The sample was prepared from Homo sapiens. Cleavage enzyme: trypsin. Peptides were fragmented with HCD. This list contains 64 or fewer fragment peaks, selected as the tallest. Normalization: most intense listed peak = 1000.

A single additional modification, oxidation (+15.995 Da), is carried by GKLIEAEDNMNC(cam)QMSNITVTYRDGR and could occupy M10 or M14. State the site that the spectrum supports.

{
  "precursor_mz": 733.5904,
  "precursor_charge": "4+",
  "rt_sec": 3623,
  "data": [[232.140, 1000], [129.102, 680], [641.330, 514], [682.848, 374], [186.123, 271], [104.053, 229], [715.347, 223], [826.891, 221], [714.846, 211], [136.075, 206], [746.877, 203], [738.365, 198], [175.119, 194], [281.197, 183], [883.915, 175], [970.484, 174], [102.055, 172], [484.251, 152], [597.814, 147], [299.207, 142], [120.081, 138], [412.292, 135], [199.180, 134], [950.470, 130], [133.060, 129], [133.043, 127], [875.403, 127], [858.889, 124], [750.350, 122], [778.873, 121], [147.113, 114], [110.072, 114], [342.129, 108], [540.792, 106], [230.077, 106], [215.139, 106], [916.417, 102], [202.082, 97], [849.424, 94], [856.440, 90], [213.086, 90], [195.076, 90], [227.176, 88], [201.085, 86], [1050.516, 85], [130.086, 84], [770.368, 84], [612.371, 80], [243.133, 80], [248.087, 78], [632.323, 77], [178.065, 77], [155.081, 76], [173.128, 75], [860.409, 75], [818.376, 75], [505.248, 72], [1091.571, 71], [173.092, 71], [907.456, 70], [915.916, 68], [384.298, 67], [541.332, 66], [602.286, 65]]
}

Position of the modification: M14. Written out: GKLIEAEDNMNC(cam)QM(ox)SNITVTYRDGR. The assignment to M14 agrees with y12^2+ at 714.846, y13^2+ at 778.873 and y14^2+ at 858.889, while the assignment to M10 does not.

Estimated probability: 99%
What each peak is: {"E immonium": 102.06, "M immonium": 104.05, "C(cam) immonium": 133.04, "Y immonium": 136.08, "int EA-28": 173.09, "y1": 175.12, "b2": 186.12, "int LI-28": 199.18, "int EA": 201.09, "int SN": 202.08, "int IT": 215.14, "int LI": 227.18, "int DN": 230.08, "y2": 232.14, "y4-18^2+": 243.13, "b3-18": 281.20, "b3": 299.21, "a4": 384.30, "b4": 412.29, "y8^2+": 484.25, "y9^2+": 540.79, "b5": 541.33, "y10^2+": 597.81, "b6": 612.37, "y11-18^2+": 632.32, "y11^2+": 641.33, "y12-64^2+": 682.85, "y12^2+": 714.85, "y12^2+ isotope": 715.35, "y13-64^2+": 746.88, "y6-17": 750.35, "y13-17^2+": 770.37, "y13^2+": 778.87, "y14-64^2+": 826.89, "y7-17": 849.42, "b8": 856.44, "y14^2+": 858.89, "y15-64^2+": 883.92, "y15^2+": 915.92, "y15^2+ isotope": 916.42, "y8-17": 950.47, "b9": 970.48}